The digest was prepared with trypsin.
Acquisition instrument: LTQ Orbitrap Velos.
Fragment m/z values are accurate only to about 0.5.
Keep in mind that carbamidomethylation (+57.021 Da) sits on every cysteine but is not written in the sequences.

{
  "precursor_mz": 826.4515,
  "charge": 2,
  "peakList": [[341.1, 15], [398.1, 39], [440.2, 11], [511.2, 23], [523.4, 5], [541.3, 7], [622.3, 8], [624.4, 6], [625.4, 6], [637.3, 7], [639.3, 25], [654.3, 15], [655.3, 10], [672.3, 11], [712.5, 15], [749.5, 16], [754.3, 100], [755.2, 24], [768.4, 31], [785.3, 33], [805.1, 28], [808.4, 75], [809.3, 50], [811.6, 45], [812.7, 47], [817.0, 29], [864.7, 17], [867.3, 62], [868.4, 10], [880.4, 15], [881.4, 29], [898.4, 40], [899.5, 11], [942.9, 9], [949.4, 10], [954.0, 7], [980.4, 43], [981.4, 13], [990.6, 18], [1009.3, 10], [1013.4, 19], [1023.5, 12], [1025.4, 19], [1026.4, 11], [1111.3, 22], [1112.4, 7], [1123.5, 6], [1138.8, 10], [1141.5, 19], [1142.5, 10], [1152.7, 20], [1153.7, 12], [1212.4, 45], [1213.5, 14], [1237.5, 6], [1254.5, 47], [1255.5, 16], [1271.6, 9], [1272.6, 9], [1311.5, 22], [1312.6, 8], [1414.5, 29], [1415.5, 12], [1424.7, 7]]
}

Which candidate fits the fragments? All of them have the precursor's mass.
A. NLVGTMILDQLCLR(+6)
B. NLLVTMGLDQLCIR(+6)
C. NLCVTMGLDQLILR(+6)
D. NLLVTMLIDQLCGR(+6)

Candidate D. For the b and y ions, the match counts are 2 for A, 10 for B, 2 for C and 21 for D.

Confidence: 0.99
Peak identities: 341.1 is b3 | 398.1 is y3 | 440.2 is b4 | 511.2 is y4 | 523.4 is b5-H2O | 541.3 is b5 | 622.3 is y5-NH3 | 639.3 is y5 | 654.3 is b6-H2O | 672.3 is b6 | 754.3 is y6 | 755.2 is y6 iso1 | 785.3 is b7 | 867.3 is y7 | 868.4 is y7 iso1 | 880.4 is b8-H2O | 881.4 is b8-NH3 | 898.4 is b8 | 899.5 is b8 iso1 | 980.4 is y8 | 981.4 is y8 iso1 | 1013.4 is b9 | 1111.3 is y9 | 1112.4 is y9 iso1 | 1123.5 is b10-H2O | 1141.5 is b10 | 1142.5 is b10 iso1 | 1212.4 is y10 | 1213.5 is y10 iso1 | 1237.5 is b11-NH3 | 1254.5 is b11 | 1255.5 is b11 iso1 | 1311.5 is y11 | 1312.6 is y11 iso1 | 1414.5 is b12 | 1415.5 is b12 iso1 | 1424.7 is y12